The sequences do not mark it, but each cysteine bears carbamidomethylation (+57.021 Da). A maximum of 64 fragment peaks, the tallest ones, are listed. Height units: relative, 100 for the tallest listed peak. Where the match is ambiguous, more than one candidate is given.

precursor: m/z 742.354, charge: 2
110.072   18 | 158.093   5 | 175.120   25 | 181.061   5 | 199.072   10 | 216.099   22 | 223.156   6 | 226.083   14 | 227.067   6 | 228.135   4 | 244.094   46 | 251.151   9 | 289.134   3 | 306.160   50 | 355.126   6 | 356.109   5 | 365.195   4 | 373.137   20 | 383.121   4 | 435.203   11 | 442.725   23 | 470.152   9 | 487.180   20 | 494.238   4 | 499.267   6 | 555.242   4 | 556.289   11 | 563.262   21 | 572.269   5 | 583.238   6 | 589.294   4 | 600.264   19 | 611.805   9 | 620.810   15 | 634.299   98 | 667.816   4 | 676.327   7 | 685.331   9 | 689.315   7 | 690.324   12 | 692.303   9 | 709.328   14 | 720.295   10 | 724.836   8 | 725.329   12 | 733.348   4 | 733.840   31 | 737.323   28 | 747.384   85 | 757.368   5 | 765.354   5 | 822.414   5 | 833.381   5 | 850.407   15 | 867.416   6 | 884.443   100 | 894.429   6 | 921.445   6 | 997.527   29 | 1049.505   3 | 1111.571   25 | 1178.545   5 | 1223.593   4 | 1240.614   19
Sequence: NEENLHIAQEMR
Probability: 0.99
Modified residues: none | Backbone bonds with an ion: 11 of 11 | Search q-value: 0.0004 | Neutral mass: 1482.693 Da | Stretches of unproven order: none
Identified fragments: 175.120 is y1; 306.160 is y2; 435.203 is y3; 563.262 is y4; 634.299 is y5; 747.384 is y6; 884.443 is y7; 442.725 is y7^2; 997.527 is y8; 499.267 is y8^2; 1111.571 is y9; 556.289 is y9^2; 1240.614 is y10; 620.810 is y10^2; 685.331 is y11^2; 244.094 is b2; 373.137 is b3; 487.180 is b4; 600.264 is b5; 737.323 is b6; 850.407 is b7; 921.445 is b8; 1049.505 is b9; 1178.545 is b10; 158.093 is y1-17; 289.134 is y2-17; 867.416 is y7-17; 1223.593 is y10-17; 611.805 is y10-18^2; 676.327 is y11-18^2; 226.083 is b2-18; 227.067 is b2-17; 355.126 is b3-18; 356.109 is b3-17; 470.152 is b4-17; 583.238 is b5-17; 720.295 is b6-17; 833.381 is b7-17; 216.099 is a2; 572.269 is a5; 709.328 is a6; 822.414 is a7; 733.348 is precursor-18^2; 733.840 is precursor-17^2; 223.156 is LH-28 internal; 228.135 is NL internal; 251.151 is LH internal; 365.195 is NLH internal; 494.238 is ENLH internal; 110.072 is H immonium

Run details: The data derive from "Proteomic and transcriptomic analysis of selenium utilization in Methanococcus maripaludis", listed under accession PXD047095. Taxon: Methanococcus maripaludis. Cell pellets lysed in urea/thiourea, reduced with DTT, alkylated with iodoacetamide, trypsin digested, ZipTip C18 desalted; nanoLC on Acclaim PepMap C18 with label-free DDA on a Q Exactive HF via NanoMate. Sample conditions: strain: JJ (DSM 2067); genome: CP026606; material: cells; medium: McSe medium. The sample was digested using trypsin. Method used for fragmentation: HCD.